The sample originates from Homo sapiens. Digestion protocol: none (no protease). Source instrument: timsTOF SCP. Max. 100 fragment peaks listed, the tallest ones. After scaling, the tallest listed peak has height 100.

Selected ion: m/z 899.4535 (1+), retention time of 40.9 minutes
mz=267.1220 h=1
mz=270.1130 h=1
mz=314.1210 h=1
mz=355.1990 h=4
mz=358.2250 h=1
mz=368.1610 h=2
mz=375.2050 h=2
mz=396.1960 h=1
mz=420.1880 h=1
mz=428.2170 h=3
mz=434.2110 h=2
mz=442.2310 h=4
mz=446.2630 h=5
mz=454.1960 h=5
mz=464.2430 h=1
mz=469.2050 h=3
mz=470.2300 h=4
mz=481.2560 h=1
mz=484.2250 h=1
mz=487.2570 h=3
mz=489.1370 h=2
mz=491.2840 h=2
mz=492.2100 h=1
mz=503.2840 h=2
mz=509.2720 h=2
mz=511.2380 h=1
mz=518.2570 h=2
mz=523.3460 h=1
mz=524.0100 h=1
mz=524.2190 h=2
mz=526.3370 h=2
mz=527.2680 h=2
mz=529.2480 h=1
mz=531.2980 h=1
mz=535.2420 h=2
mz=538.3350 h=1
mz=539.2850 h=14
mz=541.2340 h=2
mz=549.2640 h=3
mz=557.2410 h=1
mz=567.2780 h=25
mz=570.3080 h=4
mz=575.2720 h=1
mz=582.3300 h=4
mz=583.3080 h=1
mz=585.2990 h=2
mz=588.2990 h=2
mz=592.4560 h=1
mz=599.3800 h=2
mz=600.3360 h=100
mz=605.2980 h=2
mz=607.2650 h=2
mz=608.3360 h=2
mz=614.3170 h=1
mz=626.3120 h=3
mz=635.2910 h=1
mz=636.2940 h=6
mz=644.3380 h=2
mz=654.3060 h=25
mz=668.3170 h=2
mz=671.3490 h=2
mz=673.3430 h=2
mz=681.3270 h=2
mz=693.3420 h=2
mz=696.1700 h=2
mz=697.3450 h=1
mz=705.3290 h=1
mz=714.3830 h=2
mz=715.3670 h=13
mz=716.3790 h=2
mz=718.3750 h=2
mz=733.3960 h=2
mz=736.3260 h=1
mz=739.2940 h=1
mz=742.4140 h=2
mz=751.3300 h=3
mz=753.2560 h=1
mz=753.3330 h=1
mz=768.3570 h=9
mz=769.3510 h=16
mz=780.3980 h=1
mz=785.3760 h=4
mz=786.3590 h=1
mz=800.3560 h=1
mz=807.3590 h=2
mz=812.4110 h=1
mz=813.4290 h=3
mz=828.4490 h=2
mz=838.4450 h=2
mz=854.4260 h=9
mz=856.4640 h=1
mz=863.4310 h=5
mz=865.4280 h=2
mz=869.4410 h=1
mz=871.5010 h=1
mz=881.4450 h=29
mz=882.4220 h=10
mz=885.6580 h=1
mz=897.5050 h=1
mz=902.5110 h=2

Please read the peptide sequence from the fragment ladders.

Neutral precursor mass: 898.446 Da, from m/z 899.4535 at charge 1+.

y ladder from the C-terminus, baseline water + proton = 19.018:
y? 446.2630: +427.2452 = residues not identified by this step
y? 503.2840: +57.0210 = G
y? 600.3360: +97.0520 = P
y? 715.3670: +115.0310 = D
y? 812.4110: +97.0440 = P
Last y -> MH+ (whole peptide): 87.04 = S

From a start of one proton (1.007), the b ions read from the N-terminal end:
b? 454.1960: +453.1887 = residues not identified by this step
b? 567.2780: +113.0820 = L/I
b? 654.3060: +87.0280 = S
b? 768.3570: +114.0510 = N
Last b -> MH+ - H2O (whole peptide): 113.09 = L/I

Assigned peptide SPDPGLSNL, theoretical mass 898.440 Da. Caveat: nothing in these steps tells L from I.

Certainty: very strong
Peak identities: {"internal DPG": 270.1130, "internal PGLS": 355.1990, "y4": 446.2630, "b5": 454.1960, "y5": 503.2840, "a6": 539.2850, "b6-18": 549.2640, "b6": 567.2780, "y6-18": 582.3300, "y6-17": 583.3080, "y6": 600.3360, "a7": 626.3120, "b7-18": 636.2940, "b7": 654.3060, "y7-18": 697.3450, "y7": 715.3670, "y7+i": 716.3790, "b8-17": 751.3300, "b8": 768.3570, "y8": 812.4110, "precursor-18": 881.4450, "precursor-17": 882.4220}